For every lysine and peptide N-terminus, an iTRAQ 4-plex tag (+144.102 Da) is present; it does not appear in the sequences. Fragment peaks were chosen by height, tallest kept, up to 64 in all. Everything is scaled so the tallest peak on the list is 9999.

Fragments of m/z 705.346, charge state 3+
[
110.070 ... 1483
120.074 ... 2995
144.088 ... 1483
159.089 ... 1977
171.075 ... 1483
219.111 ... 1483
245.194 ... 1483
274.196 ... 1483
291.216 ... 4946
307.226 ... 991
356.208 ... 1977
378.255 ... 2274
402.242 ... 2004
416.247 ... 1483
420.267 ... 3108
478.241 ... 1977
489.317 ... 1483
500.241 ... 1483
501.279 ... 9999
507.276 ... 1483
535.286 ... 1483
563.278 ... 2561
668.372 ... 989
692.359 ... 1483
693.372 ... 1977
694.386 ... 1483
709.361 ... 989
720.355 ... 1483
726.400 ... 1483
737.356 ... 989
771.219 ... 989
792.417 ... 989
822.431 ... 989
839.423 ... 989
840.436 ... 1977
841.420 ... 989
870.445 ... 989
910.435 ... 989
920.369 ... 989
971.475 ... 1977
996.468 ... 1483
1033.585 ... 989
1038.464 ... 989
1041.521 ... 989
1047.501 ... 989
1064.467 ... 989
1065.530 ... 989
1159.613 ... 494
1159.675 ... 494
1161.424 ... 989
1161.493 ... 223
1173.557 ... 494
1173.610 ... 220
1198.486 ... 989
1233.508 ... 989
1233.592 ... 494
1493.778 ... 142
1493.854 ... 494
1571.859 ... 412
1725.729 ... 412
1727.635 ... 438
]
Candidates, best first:
- QLDPQNMFSSEWSEK (confidence 99%)
Chemical formula: C87[13C]6H140N22[15N]2O30S
Monoisotopic mass: 2113.0030 Da
Backbone bonds with an ion: 10 of 14
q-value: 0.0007
Organism: Corchorus olitorius
Observed mass: 2113.016 Da
Order not shown by the fragments: Q1-D3, P4-Q5
Labelled peaks: b3 (501.279), y1 (291.216), y2 (420.267), y8-H2O 2+ (563.278), y2-H2O (402.242), immonium W (159.089), y4 (693.372), b6 (840.436), b7 (971.475), y1-NH3 (274.196), y3 (507.276), y4 M+1 (694.386), b5 (726.400), y7 (996.468), b5-NH3 (709.361), y5 (822.431)

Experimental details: The sample was obtained from Corchorus olitorius. Sample conditions: run type: fraction series; material: seedling extracellular matrix; extract: CaCl2-extracted cell wall proteins; itraq mix: uninfected control (114), Macrophomina phaseolina infected 24 h (115), 48 h (116), 96 h (117); fraction: SCX fraction 7. The digestion used trypsin. The peptides were measured on TripleTOF 6600.